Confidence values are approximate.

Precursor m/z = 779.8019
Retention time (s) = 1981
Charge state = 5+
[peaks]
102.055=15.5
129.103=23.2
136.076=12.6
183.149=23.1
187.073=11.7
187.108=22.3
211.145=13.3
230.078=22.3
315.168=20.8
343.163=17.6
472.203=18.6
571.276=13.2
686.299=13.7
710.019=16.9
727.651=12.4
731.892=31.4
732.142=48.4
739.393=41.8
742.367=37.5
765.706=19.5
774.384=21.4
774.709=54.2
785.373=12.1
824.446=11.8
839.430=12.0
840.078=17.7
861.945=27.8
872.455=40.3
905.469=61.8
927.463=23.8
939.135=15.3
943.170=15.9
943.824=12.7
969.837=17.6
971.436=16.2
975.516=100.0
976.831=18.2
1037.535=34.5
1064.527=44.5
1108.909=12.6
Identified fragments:
824.446: y(7)
739.393: y(13) 2+
861.945: y(16) 2+ +GTS
927.463: y(17) 2+ +M
839.430: y(22) 3+
872.455: y(23) 3+ +V
905.469: y(24) 3+ +V
943.170: y(25) 3+ +I
975.516: y(26) 3+ +P
1037.535: y(28) 3+ +GE
1108.909: y(30) 3+ +DV
230.078: b(3) +DGG
343.163: b(4) +I
472.203: b(5) +E
571.276: b(6) +V
686.299: b(7) +D
785.373: b(8) +V
971.436: b(10) +GE
129.103: y(1)-H2O
774.384: y(14)-NH3 2+
315.168: a(4)
183.149: internal PI-CO
187.073: internal GE
211.145: internal PI
102.055: imm. E
136.076: imm. Y
Top candidate: DGGIEVDVGEPIVVYRETIMGTSPEIEGKSPNKHNK
Probability: 90%
Other candidates: none in contention
Mods: none
Formula: C168H272N46O58S
Precursor mass error: +6.7 ppm
Matched intensity: 63%
Protein match: Elongation factor 2 (fusA, Q6LXI2)
Organism: Methanococcus maripaludis
Measured neutral mass: 3893.973 Da

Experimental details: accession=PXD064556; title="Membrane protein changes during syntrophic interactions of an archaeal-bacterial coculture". The study's record names Nitratidesulfovibrio vulgaris str. Hildenborough and Methanococcus maripaludis S2. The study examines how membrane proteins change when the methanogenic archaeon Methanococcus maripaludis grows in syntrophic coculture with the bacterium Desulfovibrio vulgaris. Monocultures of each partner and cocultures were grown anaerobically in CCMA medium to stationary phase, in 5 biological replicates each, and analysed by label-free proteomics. The digestion used trypsin. Spectra were acquired by HCD fragmentation; the instrument was Orbitrap Exploris 480.